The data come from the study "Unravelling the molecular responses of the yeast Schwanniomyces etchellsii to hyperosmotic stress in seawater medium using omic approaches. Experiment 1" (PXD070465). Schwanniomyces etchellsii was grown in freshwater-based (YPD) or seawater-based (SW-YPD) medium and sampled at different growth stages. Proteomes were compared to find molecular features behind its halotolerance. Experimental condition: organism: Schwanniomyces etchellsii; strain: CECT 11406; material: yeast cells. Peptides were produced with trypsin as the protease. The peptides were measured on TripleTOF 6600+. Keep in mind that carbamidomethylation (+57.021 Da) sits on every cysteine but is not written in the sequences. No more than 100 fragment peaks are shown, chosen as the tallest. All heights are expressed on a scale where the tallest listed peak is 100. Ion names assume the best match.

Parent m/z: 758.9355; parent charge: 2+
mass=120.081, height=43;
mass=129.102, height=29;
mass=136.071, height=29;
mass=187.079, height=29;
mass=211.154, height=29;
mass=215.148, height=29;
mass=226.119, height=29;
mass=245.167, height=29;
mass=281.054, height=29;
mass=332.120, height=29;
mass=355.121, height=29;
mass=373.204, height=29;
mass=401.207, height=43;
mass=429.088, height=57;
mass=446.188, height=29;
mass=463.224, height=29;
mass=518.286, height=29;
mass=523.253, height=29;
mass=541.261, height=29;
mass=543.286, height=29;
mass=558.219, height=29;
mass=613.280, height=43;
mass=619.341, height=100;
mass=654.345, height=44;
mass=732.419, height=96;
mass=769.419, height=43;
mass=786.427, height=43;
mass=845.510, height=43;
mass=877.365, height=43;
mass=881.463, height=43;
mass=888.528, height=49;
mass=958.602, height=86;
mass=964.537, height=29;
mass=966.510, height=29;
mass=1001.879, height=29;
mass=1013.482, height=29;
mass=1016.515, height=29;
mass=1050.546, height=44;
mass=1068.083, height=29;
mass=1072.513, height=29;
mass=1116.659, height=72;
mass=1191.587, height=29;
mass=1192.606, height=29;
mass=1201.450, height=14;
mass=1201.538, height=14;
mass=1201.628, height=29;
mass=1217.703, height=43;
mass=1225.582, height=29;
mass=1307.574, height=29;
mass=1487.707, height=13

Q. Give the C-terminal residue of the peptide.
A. Arginine [R].

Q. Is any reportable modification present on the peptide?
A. No modifications to list.

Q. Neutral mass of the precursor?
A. Subtract 1.00728 from the m/z and multiply the result by 2: 1515.856 Da.

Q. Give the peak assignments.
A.
518.29  y4+
619.34  y5+ +T
732.42  y6+ +I
845.51  y7+ +L
958.60  y8+ +L
1116.66  y10+ +SA
1217.70  y11+ +T
401.21  b4+
541.26  b6-H2O+
654.35  b7-H2O+

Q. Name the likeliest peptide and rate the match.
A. EGITSALLITTIER
Match confidence: confident
Competing matches: none in contention

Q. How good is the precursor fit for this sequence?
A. Referenced to the computed m/z of 758.9327, the error is +3.7 ppm.

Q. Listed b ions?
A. b4.

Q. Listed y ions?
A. y4, y5, y6, y7, y8, y10 and y11.